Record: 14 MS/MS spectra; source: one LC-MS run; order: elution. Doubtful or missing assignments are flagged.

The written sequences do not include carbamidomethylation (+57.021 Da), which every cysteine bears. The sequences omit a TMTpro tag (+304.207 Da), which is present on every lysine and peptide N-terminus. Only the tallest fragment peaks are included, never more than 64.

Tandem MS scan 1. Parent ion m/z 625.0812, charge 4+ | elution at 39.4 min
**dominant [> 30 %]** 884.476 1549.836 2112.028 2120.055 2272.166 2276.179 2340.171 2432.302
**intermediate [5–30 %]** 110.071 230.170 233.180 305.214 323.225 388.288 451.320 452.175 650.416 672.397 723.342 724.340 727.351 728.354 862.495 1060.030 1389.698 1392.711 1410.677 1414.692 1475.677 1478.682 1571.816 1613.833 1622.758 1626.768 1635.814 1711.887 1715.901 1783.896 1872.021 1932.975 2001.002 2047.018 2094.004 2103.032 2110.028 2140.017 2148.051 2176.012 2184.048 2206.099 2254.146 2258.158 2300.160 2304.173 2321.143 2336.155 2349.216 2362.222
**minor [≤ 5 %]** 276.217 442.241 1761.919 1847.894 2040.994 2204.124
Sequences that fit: no peptide assigned

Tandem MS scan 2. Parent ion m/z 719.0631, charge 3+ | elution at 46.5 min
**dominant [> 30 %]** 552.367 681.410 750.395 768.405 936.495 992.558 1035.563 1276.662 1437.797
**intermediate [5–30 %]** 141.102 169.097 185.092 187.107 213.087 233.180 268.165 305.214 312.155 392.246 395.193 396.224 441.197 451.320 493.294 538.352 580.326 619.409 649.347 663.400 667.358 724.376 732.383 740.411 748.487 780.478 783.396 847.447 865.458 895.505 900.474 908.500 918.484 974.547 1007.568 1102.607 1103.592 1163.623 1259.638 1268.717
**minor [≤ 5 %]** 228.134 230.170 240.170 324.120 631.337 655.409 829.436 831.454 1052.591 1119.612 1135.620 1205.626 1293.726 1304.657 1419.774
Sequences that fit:
  STSSTPAVQPDVETK - secure
Bond coverage: 14 of 14; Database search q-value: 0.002
Matched peaks: int. PA-CO (141.102); int. PA (169.097); int. PD-CO (185.092); int. PD (213.087); int. VQ (228.134); int. PAV (268.165); cleaved tag (305.214); int. PDV (312.155); b_1 (392.246); int. PAVQ (396.224); int. PDVE (441.197); y_1 (451.320); b_2 (493.294); y_2 (552.367); b_3 (580.326); b_4-H2O (649.347); y_3-H2O (663.400); b_4 (667.358); y_3 (681.410); a_5 (740.411); b_5-H2O (750.395); b_5 (768.405); y_4 (780.478); b_6-H2O (847.447); b_6 (865.458); y_5 (895.505); a_7 (908.500); b_7-H2O (918.484); b_7 (936.495); y_6-H2O (974.547); y_6 (992.558); a_8 (1007.568); b_8 (1035.563); y_7-H2O (1102.607); y_7-NH3 (1103.592); a_9 (1135.620); b_9 (1163.623)

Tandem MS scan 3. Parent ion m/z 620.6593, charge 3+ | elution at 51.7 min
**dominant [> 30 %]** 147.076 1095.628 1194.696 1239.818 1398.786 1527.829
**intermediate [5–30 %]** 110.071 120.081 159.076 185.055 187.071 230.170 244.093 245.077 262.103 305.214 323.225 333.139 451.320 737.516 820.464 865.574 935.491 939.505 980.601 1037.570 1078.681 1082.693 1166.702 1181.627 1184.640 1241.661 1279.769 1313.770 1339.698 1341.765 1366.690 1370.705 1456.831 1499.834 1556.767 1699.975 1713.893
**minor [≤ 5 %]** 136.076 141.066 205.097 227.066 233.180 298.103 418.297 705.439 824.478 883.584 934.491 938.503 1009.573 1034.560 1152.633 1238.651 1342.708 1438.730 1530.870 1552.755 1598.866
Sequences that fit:
  KQN(deam)DVFGEADQ - secure
Bond coverage: 10 of 10; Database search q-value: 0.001
Matched peaks: immonium F (120.081); y_1 (147.076); int. GE-CO (159.076); int. GE (187.071); int. FG (205.097); y_2-H2O (244.093); y_2-NH3 (245.077); y_2 (262.103); cleaved tag (305.214); y_3 (333.139); b_1 (737.516); b_2 (865.574); b_3 (980.601); b_4 (1095.628); a_5 (1166.702); b_5 (1194.696); a_6 (1313.770); b_6 (1341.765); b_7 (1398.786); a_8 (1499.834); b_8 (1527.829); b_9 (1598.866); b_10 (1713.893)

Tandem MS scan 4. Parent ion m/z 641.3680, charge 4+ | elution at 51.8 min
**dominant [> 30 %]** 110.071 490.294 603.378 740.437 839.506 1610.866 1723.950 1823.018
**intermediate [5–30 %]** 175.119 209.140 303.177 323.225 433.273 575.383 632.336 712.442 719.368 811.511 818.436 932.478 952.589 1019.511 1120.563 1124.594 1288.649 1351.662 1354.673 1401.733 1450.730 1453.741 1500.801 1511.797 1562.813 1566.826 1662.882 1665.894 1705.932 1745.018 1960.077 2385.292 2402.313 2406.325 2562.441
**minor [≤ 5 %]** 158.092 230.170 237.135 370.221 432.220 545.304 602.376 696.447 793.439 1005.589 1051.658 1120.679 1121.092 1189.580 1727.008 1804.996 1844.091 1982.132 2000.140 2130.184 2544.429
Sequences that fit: unidentified

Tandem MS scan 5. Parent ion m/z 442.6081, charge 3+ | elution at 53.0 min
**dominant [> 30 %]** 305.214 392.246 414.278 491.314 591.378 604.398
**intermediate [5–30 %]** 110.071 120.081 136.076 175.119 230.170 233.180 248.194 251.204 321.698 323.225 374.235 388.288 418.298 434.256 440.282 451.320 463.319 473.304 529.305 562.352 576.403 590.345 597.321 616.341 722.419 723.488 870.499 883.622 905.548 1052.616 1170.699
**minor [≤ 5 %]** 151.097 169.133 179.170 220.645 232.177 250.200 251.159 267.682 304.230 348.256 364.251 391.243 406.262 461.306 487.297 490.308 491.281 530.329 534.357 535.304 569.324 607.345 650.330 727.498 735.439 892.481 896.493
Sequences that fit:
  SVLMGT(-h2o)K - probable
Bond coverage: 6 of 6; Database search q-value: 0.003
Matched peaks: y_2++ (267.682); cleaved tag (305.214); a_1 (364.251); b_1 (392.246); y_1 (451.320); a_2 (463.319); b_2-H2O (473.304); b_2 (491.314); y_2 (534.357); a_3 (576.403); y_3 (591.378); b_3 (604.398); y_4 (722.419); b_4 (735.439)

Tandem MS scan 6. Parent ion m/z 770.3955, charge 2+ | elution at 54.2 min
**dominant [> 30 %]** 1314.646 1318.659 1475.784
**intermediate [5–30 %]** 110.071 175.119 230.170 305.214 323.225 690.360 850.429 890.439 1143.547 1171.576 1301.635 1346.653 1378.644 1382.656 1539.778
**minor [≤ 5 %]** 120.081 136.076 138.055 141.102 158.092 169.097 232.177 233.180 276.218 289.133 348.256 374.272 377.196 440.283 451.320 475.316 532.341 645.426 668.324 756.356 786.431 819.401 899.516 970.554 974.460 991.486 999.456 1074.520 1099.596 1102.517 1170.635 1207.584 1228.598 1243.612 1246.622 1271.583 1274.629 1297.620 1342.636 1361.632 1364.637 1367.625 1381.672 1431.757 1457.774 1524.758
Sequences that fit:
  PM(ox)TAELAEAMR - favoured
  P(ox)MTAELAEAMR - outside chance
Positional isomers that this scan does not fully resolve.
Matched peaks for the first candidate: y_1-NH3 (158.092); y_1 (175.119); y_2-NH3 (289.133); cleaved tag (305.214); a_1 (374.272); y_3 (377.196); y_6 (690.360); b_5-CH4SO (786.431); y_7 (819.401); b_5 (850.429); y_8 (890.439); b_6-CH4SO (899.516); b_7-CH4SO (970.554); y_9-NH3 (974.460); y_9 (991.486); y_10-CH4SO (1074.520); b_8-CH4SO (1099.596); b_9-CH4SO (1170.635); prec (1539.778)

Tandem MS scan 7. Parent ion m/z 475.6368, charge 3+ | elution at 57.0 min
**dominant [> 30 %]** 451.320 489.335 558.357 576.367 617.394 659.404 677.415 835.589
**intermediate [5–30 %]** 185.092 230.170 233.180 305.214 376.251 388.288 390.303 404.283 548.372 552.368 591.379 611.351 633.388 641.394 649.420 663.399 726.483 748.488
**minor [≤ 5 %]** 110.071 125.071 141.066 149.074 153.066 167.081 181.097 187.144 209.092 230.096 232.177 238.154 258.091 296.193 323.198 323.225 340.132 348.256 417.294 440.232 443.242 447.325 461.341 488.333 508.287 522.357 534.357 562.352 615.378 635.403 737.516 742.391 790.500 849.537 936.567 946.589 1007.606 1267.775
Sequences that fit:
  LASTLT(-h2o)TK - probable
  LASTLTT(-h2o)K - outside chance
Positional isomers that this scan does not fully resolve.
Bond coverage: 7 of 7
Matched peaks for the first candidate: int. T(-h2o)T-H2O (167.081); int. T(-h2o)T (185.092); cleaved tag (305.214); a_1 (390.303); y_1 (451.320); a_2 (461.341); b_2 (489.335); y_2-H2O (534.357); a_3 (548.372); y_2 (552.368); b_3-H2O (558.357); b_3 (576.367); y_3-H2O (617.394); y_3 (635.403); a_4 (649.420); b_4-H2O (659.404); b_4 (677.415); y_4 (748.488); b_5 (790.500); y_5 (849.537); y_6 (936.567); y_7 (1007.606)

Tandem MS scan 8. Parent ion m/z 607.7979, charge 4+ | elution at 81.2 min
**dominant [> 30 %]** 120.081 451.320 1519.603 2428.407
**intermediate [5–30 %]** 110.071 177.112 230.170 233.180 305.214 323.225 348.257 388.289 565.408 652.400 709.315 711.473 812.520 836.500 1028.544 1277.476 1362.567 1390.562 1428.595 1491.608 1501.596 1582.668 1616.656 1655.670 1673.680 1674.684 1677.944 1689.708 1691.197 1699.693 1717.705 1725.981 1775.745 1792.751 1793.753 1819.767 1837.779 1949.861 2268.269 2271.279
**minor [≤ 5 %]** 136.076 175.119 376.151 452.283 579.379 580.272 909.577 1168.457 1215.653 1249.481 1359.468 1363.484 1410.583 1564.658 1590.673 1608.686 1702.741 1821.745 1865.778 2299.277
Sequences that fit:
  DCEECIQLEPTFIK with a calcium ion in place of two protons (+37.947 Da) (unlocalised) - probable
Matched peaks: immonium F (120.081); cleaved tag (305.214); y_1 (451.320); b_2 (580.272); b_3 (709.315); y_3 (711.473); y_4 (812.520); y_5 (909.577); a_7 (1249.481); b_7 (1277.476); a_8 (1362.567); b_8 (1390.562); a_9 (1491.608); b_9-H2O (1501.596); b_9 (1519.603); b_10 (1616.656); a_11 (1689.708); b_11-H2O (1699.693); b_11 (1717.705)

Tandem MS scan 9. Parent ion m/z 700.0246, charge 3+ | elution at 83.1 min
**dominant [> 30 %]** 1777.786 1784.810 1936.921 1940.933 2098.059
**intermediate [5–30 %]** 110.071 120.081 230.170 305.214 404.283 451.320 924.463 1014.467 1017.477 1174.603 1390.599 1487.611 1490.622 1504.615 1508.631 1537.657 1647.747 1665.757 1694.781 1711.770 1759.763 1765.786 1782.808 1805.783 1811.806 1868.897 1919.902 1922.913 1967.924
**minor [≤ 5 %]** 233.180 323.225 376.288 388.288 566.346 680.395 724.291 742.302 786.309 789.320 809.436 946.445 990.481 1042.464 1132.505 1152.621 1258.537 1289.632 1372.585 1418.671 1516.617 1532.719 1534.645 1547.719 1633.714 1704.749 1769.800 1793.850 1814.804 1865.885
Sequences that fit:
  VFEEDALSWEDK plus a sodium ion in place of a proton (+21.982 Da), site not determined - probable
Matched peaks: immonium F (120.081); cleaved tag (305.214); a_1 (376.288); b_1 (404.283); y_1 (451.320); y_2 (566.346); b_3 (680.395); b_4 (809.436); b_5 (924.463); y_5 (990.481); y_7 (1174.603); y_8 (1289.632); y_9 (1418.671); b_10 (1532.719); y_10 (1547.719); b_11 (1647.747); y_11 (1694.781); prec (2098.059)

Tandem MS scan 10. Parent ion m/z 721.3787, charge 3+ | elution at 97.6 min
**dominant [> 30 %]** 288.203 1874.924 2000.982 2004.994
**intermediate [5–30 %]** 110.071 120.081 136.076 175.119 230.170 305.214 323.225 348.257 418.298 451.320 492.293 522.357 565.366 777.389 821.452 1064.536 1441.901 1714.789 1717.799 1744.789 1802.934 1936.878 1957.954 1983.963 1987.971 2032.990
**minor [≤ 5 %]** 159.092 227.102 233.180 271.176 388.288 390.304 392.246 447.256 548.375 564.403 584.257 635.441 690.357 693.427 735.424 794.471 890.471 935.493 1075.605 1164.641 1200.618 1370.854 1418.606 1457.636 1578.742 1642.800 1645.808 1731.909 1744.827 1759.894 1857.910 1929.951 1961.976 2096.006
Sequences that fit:
  LFQTIVQMTQNEDLR with a sodium ion in place of a proton (+21.982 Da); the site is not settled - probable
Matched peaks: immonium F (120.081); y_1 (175.119); y_2-NH3 (271.176); y_2 (288.203); cleaved tag (305.214); a_1 (390.304); b_1 (418.298); b_2 (565.366); b_3 (693.427); b_4 (794.471); a_12 (1731.909); y_14 (1744.827); b_12 (1759.894); b_13-NH3 (1857.910); b_13 (1874.924)

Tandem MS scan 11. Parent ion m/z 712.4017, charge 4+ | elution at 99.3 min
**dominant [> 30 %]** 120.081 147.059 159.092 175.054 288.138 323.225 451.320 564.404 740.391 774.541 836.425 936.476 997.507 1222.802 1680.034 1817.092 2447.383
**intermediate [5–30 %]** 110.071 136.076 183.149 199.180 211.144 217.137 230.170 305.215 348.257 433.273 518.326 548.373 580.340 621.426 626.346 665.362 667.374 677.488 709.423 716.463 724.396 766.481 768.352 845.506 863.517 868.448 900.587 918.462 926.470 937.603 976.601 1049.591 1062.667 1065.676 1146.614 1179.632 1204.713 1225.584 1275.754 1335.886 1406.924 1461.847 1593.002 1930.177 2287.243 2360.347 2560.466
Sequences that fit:
  QFSGPDPLSSTSSSLLYPLIK via the M+1 peak - secure
Bond coverage: 11 of 20; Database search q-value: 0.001
Matched peaks: immonium F (120.081); immonium Y (136.076); cleaved tag (305.215); b_1 (433.273); y_1 (451.320); y_2 (564.404); b_2 (580.340); b_3 (667.374); y_3 (677.488); b_4 (724.396); y_4 (774.541); b_6-H2O (918.462); b_6 (936.476); y_5 (937.603); b_8 (1146.614)

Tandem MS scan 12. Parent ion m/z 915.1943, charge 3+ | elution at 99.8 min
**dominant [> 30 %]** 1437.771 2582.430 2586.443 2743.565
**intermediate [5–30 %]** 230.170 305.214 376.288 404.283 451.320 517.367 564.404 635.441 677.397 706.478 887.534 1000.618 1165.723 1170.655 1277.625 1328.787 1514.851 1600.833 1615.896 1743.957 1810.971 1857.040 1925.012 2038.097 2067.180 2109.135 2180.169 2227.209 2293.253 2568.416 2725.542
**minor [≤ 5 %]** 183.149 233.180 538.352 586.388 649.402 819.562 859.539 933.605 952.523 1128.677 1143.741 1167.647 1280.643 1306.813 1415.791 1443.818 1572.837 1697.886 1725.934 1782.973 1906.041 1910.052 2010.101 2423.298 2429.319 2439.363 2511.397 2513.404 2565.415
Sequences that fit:
  VLCPIIQTADYPINLAAIK + a sodium ion in place of a proton (+21.982 Da) (site open) - probable
Matched peaks: cleaved tag (305.214); a_1 (376.288); b_1 (404.283); y_1 (451.320); b_2 (517.367); y_2 (564.404); y_3 (635.441); a_3 (649.402); b_3 (677.397); y_4 (706.478); y_5 (819.562); a_5 (859.539); b_5 (887.534); y_6 (933.605); b_6 (1000.618); b_7 (1128.677); y_8 (1143.741); y_18++ (1170.655); y_9 (1306.813); b_10 (1437.771); y_10 (1443.818); y_11 (1514.851); a_11 (1572.837); b_11 (1600.833); y_12 (1615.896); b_12 (1697.886); y_13-H2O (1725.934); y_13 (1743.957); a_13 (1782.973); b_13 (1810.971); y_14 (1857.040); b_14 (1925.012); a_15 (2010.101); b_15 (2038.097); y_16 (2067.180); b_16 (2109.135); b_17 (2180.169); y_17 (2227.209); b_18 (2293.253); prec (2743.565)

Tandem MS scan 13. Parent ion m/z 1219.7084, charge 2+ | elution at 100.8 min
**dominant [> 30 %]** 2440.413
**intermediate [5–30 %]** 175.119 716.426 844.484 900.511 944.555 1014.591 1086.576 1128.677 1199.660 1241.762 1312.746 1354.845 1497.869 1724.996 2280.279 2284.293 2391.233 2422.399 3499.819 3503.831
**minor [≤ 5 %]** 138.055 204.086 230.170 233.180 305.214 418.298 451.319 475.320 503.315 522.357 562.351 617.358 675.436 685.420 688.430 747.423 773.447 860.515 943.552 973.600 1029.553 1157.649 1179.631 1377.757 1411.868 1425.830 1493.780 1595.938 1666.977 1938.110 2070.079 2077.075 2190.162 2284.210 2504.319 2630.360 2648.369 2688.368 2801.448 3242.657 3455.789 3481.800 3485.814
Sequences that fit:
  PTGGVGAVALLIGPNAPVIFDR - probable
Bond coverage: 8 of 21; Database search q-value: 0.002
Matched peaks: y_1 (175.119); cleaved tag (305.214); a_2 (475.320); b_2 (503.315); b_4 (617.358); a_5 (688.430); b_5 (716.426); b_6 (773.447); b_7 (844.484); b_8 (943.552); b_9 (1014.591)

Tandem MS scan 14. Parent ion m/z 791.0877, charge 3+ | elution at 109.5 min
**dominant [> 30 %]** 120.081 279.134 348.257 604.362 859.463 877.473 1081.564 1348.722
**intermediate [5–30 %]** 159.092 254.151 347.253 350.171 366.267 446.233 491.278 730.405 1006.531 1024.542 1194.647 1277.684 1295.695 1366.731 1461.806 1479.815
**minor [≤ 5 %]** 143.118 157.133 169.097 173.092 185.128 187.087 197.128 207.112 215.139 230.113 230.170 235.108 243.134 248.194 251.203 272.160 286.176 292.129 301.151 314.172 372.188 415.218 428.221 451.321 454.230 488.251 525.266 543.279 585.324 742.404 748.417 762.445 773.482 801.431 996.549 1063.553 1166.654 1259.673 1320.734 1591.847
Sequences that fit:
  ADIWSFGITAIELATGAAPY - secure
Bond coverage: 11 of 19; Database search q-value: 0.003
Matched peaks: immonium F (120.081); int. AI-CO (157.133); immonium W (159.092); int. AP (169.097); int. TA (173.092); int. AI (185.128); int. IT-H2O (197.128); int. SF-CO (207.112); int. IT (215.139); int. ATG (230.113); int. SF (235.108); int. IE (243.134); int. GIT-H2O (254.151); int. GIT (272.160); y_2 (279.134); int. ITA (286.176); int. SFG (292.129); int. ATGA (301.151); int. AIE (314.172); a_1 (348.257); y_3 (350.171); int. TAIE (415.218); b_2 (491.278); b_3 (604.362); b_5-H2O (859.463); b_5 (877.473); a_6 (996.549); b_6-H2O (1006.531); b_6 (1024.542); b_7-H2O (1063.553); b_7 (1081.564); a_8 (1166.654); b_8 (1194.647); b_9-H2O (1277.684); b_9 (1295.695); b_10-H2O (1348.722); b_10 (1366.731); b_11-H2O (1461.806); b_11 (1479.815)

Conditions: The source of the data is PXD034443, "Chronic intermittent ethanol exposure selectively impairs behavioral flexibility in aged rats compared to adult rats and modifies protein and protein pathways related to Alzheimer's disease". The biological source of the sample is Rattus norvegicus. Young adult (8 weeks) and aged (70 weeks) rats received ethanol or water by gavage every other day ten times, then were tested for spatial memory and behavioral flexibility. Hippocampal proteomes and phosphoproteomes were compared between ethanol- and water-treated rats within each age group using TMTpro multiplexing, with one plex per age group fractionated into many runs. Recorded for this sample: material: hippocampus; time: aged (70 weeks old at start); tmt mix: ethanol gavage and water gavage rats; fraction: 18. Protein cleavage by trypsin. Measured on Q Exactive HF.